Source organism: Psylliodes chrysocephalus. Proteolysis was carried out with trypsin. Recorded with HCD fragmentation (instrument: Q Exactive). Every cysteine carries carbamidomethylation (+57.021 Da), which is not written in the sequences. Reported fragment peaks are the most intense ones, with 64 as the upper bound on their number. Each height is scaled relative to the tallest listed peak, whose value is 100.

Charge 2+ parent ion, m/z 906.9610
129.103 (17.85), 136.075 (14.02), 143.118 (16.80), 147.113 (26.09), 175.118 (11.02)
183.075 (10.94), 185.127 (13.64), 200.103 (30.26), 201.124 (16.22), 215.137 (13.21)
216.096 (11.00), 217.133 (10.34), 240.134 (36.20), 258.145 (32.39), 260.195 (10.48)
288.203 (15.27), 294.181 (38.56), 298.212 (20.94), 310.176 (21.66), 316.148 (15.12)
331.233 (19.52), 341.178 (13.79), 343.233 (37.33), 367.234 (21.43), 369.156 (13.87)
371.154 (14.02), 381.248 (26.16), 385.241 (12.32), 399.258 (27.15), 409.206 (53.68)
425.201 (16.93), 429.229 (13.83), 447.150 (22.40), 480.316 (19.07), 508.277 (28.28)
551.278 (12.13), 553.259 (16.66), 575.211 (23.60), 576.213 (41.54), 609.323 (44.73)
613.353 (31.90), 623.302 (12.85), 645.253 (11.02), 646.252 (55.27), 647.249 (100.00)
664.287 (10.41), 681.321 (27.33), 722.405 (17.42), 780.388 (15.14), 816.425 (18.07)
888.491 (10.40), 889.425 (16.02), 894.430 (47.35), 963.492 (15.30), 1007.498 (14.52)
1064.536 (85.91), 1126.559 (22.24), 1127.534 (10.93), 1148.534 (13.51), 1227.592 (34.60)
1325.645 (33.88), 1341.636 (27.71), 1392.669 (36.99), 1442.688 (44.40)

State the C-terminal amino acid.
Lysine [K].

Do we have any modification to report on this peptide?
No, there is none to report.

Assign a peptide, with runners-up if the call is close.
LSGITNYGINVQQDYK (99%)

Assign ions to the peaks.
147.11,y_1
310.18,y_2
425.20,y_3
553.26,y_4
681.32,y_5
780.39,y_6
894.43,y_7
1064.54,y_9
1227.59,y_10
1341.64,y_11
1442.69,y_12
201.12,b_2
258.15,b_3
129.10,y_1-H2O
664.29,y_5-NH3
240.13,b_3-H2O
136.08,imm(Y)

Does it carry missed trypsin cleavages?
No missed sites.